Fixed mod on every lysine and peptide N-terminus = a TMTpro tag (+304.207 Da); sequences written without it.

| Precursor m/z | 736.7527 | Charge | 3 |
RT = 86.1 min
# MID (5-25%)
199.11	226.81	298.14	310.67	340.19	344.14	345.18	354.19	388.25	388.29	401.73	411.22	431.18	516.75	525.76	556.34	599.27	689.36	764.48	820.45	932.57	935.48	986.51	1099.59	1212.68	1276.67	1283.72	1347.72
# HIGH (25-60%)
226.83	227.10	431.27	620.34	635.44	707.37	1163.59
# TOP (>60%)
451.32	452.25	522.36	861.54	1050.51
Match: M(ox)PASLDDLLAPELAK (almost certain, 99%)
Modified residues: oxidation on M1
Explained intensity: 87%
Bonds covered: 13 of 14
From protein: Thiamine ABC transporter (thiB, Q6MQ87)
Location: 152-166
Organism: Bdellovibrio bacteriovorus
Annotated peaks:
451.32	y(1)
522.36	y(2)
635.44	y(3)
764.48	y(4)
861.54	y(5)
431.27	y(5) 2+
932.57	y(6)
452.25	b(1)
620.34	b(3)
707.37	b(4)
820.45	b(5)
935.48	b(6)
1050.51	b(7)
1163.59	b(8)
1276.67	b(9)
1347.72	b(10)
556.34	b(3)-CH4SO
689.36	b(4)-H2O
986.51	b(7)-CH4SO
1099.59	b(8)-CH4SO
1212.68	b(9)-CH4SO
1283.72	b(10)-CH4SO
199.11	PE-CO internal
227.10	PE internal
298.14	APE internal
340.19	PEL internal
344.14	LDD internal
411.22	LAPE internal
431.18	SLDD internal
599.27	PASLDD internal

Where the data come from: The origin of the sample is Bdellovibrio bacteriovorus HD100. Sample conditions: strain: HD100 and K-12 MG1655; material: cell pellet; genotype: wild type; medium: Ca/HEPES buffer. Digest: trypsin. The peptides were measured on Orbitrap Fusion Lumos.